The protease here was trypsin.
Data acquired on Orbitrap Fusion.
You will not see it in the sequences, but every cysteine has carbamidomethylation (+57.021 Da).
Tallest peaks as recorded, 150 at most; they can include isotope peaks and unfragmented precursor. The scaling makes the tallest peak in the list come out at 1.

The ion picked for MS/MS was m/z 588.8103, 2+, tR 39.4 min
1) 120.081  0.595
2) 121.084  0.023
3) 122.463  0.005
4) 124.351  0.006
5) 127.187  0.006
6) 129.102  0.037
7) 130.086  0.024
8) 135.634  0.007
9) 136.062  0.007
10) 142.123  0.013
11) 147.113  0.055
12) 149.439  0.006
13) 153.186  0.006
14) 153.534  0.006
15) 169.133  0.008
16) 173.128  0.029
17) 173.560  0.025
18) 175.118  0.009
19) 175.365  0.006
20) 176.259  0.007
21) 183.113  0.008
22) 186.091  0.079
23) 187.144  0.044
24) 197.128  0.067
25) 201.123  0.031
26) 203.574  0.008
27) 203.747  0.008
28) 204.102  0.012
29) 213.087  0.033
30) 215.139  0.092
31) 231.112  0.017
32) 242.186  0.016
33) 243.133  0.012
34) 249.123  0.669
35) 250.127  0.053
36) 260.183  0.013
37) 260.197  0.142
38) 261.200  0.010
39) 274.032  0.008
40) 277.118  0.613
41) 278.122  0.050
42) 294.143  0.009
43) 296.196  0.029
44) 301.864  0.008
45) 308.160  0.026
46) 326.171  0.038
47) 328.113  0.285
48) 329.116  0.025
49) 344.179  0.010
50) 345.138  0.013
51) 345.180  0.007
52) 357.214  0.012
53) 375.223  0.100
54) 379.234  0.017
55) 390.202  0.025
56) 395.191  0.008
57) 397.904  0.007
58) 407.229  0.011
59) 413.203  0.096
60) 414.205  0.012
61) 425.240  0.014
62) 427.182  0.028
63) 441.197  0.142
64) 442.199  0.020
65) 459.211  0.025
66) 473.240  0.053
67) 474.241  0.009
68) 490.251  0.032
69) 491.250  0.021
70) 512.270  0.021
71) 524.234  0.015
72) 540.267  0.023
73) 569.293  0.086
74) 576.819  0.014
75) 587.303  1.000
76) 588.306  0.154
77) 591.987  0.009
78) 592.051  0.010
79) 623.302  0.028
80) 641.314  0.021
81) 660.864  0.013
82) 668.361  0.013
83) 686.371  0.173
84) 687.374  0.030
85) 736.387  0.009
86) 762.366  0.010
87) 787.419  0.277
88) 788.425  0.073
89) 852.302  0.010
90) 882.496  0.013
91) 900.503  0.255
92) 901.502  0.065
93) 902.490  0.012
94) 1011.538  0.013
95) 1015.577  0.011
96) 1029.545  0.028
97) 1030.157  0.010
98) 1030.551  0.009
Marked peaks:
* 147.11 = y1 +K
* 260.20 = y2 +L
* 375.22 = y3 +D
* 490.25 = y4 +D
* 686.37 = y6 +VP
* 787.42 = y7 +T
* 900.50 = y8 +I
* 1029.55 = y9 +E
* 277.12 = b2 +FE
* 390.20 = b3 +I
* 129.10 = y1-H2O
* 130.09 = y1-NH3
* 242.19 = y2-H2O
* 357.21 = y3-H2O
* 569.29 = y5-H2O
* 668.36 = y6-H2O
* 882.50 = y8-H2O
* 1011.54 = y9-H2O
* 473.24 = b4-H2O
* 249.12 = a2
* 169.13 = int VP-CO
* 173.13 = int TV-CO
* 183.11 = int TV-H2O
* 187.14 = int IT-CO
* 197.13 = int VP
* 201.12 = int TV
* 213.09 = int PD
* 215.14 = int IT
* 243.13 = int EI
* 326.17 = int EIT-H2O
* 328.11 = int PDD
* 344.18 = int EIT
* 413.20 = int TVPD
* 427.18 = int VPDD
* 441.20 = int PDDL
* 120.08 = imm F
* 121.08 = imm F iso1
* 250.13 = a2 iso1
* 261.20 = y2 iso1
* 278.12 = b2 iso1
* 329.12 = int PDD iso1
* 414.21 = int TVPD iso1
* 442.20 = int PDDL iso1
* 474.24 = b4-H2O iso1
* 491.25 = y4 iso1
* 687.37 = y6 iso1
* 788.43 = y7 iso1
* 901.50 = y8 iso1
* 1030.55 = y9 iso1
Best hit: FEITVPDDLK (0.99)
Precursor error: -1.2 ppm
Measured neutral mass: 1175.606 Da